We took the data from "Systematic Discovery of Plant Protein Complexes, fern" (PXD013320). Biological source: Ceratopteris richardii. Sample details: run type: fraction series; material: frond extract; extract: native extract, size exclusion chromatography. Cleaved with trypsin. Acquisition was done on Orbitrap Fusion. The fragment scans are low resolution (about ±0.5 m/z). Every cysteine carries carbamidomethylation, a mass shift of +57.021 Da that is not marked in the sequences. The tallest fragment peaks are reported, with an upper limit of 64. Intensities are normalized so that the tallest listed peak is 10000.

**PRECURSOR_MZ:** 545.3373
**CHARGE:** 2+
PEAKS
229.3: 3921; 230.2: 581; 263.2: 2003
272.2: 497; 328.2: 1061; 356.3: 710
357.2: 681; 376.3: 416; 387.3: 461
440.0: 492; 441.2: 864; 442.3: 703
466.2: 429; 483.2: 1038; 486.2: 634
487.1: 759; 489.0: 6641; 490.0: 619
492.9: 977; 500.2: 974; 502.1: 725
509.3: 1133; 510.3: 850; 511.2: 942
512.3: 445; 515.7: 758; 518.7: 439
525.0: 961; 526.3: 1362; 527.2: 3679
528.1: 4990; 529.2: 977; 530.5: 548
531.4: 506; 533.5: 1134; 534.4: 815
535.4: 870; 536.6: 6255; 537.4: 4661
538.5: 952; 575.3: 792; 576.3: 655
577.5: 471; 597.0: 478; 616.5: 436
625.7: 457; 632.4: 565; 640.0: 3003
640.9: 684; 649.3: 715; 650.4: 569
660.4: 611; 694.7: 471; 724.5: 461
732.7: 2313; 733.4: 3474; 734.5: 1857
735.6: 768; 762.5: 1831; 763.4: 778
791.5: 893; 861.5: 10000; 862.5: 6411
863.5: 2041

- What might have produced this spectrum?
  1) NIQPPVIVPL (prob. 0.95)

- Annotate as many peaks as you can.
  - 229.3: y(2)
- 328.2: y(3) or a(3)
- 356.3: b(3)
- 441.2: y(4)
- 536.6: precursor-18^2
- 632.4: b(6)-17
- 649.3: b(6)
- 734.5: y(7)
- 735.6: y(7) 13C
- 762.5: b(7)
- 763.4: b(7) 13C
- 861.5: b(8)